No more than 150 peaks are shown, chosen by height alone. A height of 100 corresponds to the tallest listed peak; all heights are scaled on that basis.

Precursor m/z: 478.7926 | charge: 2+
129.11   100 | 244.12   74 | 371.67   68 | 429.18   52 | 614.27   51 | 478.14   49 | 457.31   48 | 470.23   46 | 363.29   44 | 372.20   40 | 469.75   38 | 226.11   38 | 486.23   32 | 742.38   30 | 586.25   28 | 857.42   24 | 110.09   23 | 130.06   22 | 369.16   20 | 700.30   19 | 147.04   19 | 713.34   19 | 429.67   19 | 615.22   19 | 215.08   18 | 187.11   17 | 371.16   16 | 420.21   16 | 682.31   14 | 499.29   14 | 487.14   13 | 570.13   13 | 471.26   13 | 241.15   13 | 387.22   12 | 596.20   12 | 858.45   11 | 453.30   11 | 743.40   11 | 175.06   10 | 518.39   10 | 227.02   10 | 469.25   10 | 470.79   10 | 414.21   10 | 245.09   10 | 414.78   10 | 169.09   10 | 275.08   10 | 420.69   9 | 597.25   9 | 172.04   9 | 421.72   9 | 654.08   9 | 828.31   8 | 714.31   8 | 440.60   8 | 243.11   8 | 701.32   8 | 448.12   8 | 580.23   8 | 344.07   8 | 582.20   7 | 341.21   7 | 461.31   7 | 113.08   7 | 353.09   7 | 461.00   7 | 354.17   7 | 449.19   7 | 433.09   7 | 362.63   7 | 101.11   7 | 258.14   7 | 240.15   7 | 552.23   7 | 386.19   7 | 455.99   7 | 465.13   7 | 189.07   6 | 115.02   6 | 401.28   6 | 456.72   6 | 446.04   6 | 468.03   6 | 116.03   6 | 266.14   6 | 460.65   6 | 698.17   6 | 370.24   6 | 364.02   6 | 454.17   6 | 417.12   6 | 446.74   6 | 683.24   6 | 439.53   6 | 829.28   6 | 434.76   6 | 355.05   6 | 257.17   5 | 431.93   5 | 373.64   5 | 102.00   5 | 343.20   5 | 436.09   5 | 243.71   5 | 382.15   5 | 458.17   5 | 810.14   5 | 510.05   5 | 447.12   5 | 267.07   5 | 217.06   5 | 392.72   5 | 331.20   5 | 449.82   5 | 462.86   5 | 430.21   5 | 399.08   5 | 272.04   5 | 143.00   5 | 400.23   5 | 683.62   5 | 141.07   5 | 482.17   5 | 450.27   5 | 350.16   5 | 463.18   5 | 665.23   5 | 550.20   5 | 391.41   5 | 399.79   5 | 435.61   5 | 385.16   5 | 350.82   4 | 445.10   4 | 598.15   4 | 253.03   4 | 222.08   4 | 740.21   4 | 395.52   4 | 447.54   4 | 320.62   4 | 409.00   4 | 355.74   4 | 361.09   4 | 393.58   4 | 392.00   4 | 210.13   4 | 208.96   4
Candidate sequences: {"VDKKVE[Methyl]PK": "probable, 90%"}
Mods: methylation on E6
Molecular formula: C43H77N11O13
Calculated monoisotopic mass: 955.5702 Da
Mass error: +0.4 ppm
Share of listed intensity explained: 38%
Cleavages seen: 7 of 7
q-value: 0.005
Precursor neutral mass: 955.571 Da
Assignments: y1-H2O (129.11); y1 (147.04); a2 (187.11); b2 (215.08); y2-H2O (226.11); y2 (244.12); b3 (343.20); y3-H2O (369.16); y3-H2O iso1 (370.24); y6^2 (371.67); y3 (387.22); y7^2 (429.18); b4-H2O (453.30); precursor-H2O^2 (469.75); y4 (486.23); y4 iso1 (487.14); y5 (614.27); y5 iso1 (615.22); b6 (713.34); b6 iso1 (714.31); y6 (742.38); y6 iso1 (743.40); y7 (857.42); y7 iso1 (858.45)

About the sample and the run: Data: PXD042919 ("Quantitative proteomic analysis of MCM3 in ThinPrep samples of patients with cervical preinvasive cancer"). The sample derives from Homo sapiens. Sample details: material: cervical cytology cells (ThinPrep liquid-based sample); method: Orbitrap Fusion Lumos, DDA. Proteolysis was carried out with trypsin. Fragment masses are of low resolution, good to about 0.5 m/z.